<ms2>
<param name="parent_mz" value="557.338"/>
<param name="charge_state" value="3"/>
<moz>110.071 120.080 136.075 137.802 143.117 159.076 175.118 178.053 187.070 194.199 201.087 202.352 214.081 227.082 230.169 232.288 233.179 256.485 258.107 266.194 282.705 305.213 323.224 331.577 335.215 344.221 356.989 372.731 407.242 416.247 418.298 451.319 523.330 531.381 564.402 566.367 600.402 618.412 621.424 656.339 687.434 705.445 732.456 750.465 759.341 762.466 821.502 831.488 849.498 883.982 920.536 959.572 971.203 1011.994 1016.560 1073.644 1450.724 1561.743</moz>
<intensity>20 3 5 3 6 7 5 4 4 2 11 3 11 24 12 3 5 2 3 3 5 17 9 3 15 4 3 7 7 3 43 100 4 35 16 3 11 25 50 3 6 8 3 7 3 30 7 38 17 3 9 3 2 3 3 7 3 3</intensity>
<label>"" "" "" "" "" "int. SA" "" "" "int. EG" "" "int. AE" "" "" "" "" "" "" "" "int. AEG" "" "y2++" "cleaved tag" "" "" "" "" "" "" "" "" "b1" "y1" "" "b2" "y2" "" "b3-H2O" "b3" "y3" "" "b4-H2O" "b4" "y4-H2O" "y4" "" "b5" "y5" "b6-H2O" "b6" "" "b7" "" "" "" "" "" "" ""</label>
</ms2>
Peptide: [+304.2071]-LLSSGSAEGLK[+304.2071]
Posterior probability: 0.99
Modified residues: a TMTpro tag on the N-terminus and a TMTpro tag on K11; Monoisotopic mass: 1668.9907 Da; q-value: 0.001; Observed mass: 1668.992 Da

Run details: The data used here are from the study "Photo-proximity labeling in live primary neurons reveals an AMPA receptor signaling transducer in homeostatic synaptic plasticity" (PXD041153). Species of origin: Rattus norvegicus. The sample: material: primary neurons. Digestion was done with trypsin. Which instrument? Orbitrap Exploris 480. Note that fragments of known charge are reported as if singly charged.